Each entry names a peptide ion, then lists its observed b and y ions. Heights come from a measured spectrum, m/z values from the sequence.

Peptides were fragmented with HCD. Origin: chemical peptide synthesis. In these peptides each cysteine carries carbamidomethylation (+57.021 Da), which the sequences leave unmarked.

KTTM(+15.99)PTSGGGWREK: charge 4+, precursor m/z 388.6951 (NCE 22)
147.11 <4> y1
230.15 <4> b2
239.62 <4> b4++
331.20 <13> b3
338.18 <2> y5++
338.67 <9> b6++
358.85 <19> y10+++
366.69 <7> y6++
395.20 <19> y7++
432.26 <2> y3
438.72 <100> y8++
469.22 <13> b13+++
478.23 <15> b4
489.24 <15> y9++
537.77 <52> y10++
732.38 <4> y6
789.40 <4> y7
876.43 <4> y8

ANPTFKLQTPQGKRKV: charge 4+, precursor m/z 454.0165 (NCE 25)
186.09 <12> b2
406.76 <4> y7++
457.28 <2> y8++
477.29 <3> y12+++
510.98 <9> y13+++
521.31 <2> y9++
543.33 <100> y14+++
577.85 <3> y10++
581.34 <2> y15+++
641.90 <2> y11++
715.44 <5> y12++
765.96 <3> y13++
812.51 <1> y7

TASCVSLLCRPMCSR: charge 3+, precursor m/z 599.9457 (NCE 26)
173.09 <21> b2
260.12 <3> b3
403.69 <1> y6++
420.15 <2> b4
483.71 <3> y7++
540.25 <7> y8++
596.79 <7> y9++
640.31 <49> y10++
650.27 <2> y5
689.84 <38> y11++
769.86 <22> y12++
813.37 <100> y13++
848.89 <5> y14++

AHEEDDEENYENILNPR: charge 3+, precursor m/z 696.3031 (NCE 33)
175.12 <15> y1
209.10 <30> b2
272.17 <61> y2
338.15 <16> b3
386.21 <53> y3
413.65 <2> b7++
467.19 <11> b4
478.17 <2> b8++
499.30 <100> y4
535.19 <2> b9++
582.22 <15> b5
612.38 <27> y5
616.72 <6> b10++
695.83 <7> y11++
697.24 <33> b6
726.43 <88> y6
794.81 <2> b13++
826.28 <47> b7
855.47 <59> y7
955.33 <41> b8
1018.53 <14> y8
1069.37 <59> b9
1132.57 <7> y9
1232.43 <12> b10
1361.48 <6> b11
1475.52 <6> b12

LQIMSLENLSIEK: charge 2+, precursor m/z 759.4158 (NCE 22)
147.11 <4> y1
242.15 <100> b2
276.16 <8> y2
355.23 <43> b3
389.24 <5> y3
476.27 <13> y4
486.27 <11> b4
573.31 <5> b5
589.36 <2> y5
638.84 <9> y11++
686.39 <4> b6
702.87 <6> y12++
703.40 <11> y6
815.43 <3> b7
832.44 <17> y7
929.48 <2> b8
945.53 <11> y8
1032.56 <34> y9
1042.56 <5> b9
1129.59 <1> b10
1163.60 <40> y10
1276.68 <53> y11
1371.72 <1> b12

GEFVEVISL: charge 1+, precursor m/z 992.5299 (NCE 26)
187.07 <2> b2
219.13 <4> y2
332.22 <4> y3
334.14 <23> b3
431.29 <2> y4
433.21 <25> b4
560.33 <4> y5
562.25 <52> b5
659.40 <2> y6
661.32 <100> b6
774.40 <49> b7
861.44 <16> b8